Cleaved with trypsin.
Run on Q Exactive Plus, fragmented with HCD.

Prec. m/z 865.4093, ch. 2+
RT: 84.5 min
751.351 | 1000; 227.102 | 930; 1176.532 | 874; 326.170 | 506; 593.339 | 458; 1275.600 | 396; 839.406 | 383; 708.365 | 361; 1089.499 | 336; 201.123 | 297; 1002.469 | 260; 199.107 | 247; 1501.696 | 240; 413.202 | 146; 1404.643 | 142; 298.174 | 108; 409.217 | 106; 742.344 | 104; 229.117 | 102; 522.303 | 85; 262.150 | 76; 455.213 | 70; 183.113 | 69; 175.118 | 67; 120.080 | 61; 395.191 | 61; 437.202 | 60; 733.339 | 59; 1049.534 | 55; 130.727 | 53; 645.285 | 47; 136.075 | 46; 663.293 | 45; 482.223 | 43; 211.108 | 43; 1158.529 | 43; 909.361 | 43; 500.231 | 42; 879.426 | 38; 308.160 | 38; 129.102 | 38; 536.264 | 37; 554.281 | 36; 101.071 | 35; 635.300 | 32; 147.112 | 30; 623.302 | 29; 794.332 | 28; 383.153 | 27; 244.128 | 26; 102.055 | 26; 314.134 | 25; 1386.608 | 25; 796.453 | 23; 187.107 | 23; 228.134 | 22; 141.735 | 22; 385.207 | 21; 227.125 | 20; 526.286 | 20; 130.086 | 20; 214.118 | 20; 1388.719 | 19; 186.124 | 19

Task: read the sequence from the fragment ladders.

Precursor: m/z 865.4093; charge: 2+; neutral mass: 1728.804 Da.

Take water plus a proton (19.018) as the start and read the y series from the C-terminus:
y1 175.118: +156.100 = R
y2 262.150: +87.032 = S
y3 409.217: +147.067 = F
y4 522.303: +113.086 = L/I
y5 593.339: +71.036 = A
y6 708.365: +115.026 = a gap consistent with D
y7 839.406: +131.041 = M
y8 1002.469: +163.063 = Y
y9 1089.499: +87.030 = S
y10 1176.532: +87.033 = S
y11 1275.600: +99.068 = V
y12 1404.643: +129.043 = E
y13 1501.696: +97.053 = P
Subtracting the last y ion from MH+: 228.12 = perhaps D + L/I, or E + V (order unknown)

Start at 1.007 (a proton) and follow the b series from the N-terminus:
b2 229.117: +228.110 = perhaps D + L/I, or E + V, or M + P (order unknown)
b3 326.170: +97.053 = P
b4 455.213: +129.043 = E
b5 554.281: +99.068 = V

That gives [228.110 Da]PEVSSYM[115.026 Da]ALFSR; these steps do not settle the rest. Read L as L or I.

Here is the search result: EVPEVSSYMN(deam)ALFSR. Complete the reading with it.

228.110 Da is EV, whose residues add up to 228.111.
115.026 Da is N(deam), whose residues add up to 115.027.
Whole peptide: calculated 1728.803 Da, measured 1728.804.

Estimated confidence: 0.99
Labelled peaks:
mz,ion
175.118,y1
262.150,y2
409.217,y3
522.303,y4
593.339,y5
708.365,y6
839.406,y7
1002.469,y8
1089.499,y9
1176.532,y10
1275.600,y11
1404.643,y12
1501.696,y13
751.351,y13 2+
229.117,b2
326.170,b3
455.213,b4
554.281,b5
1158.529,y10-H2O
742.344,y13-H2O 2+
211.108,b2-H2O
308.160,b3-H2O
437.202,b4-H2O
623.302,b6-H2O
102.055,a1
201.123,a2
298.174,a3
526.286,a5
187.107,internal VS
199.107,internal PE-CO
227.102,internal PE
413.202,internal PEVS
500.231,internal PEVSS
663.293,internal PEVSSY
120.080,Imm-F
136.075,Imm-Y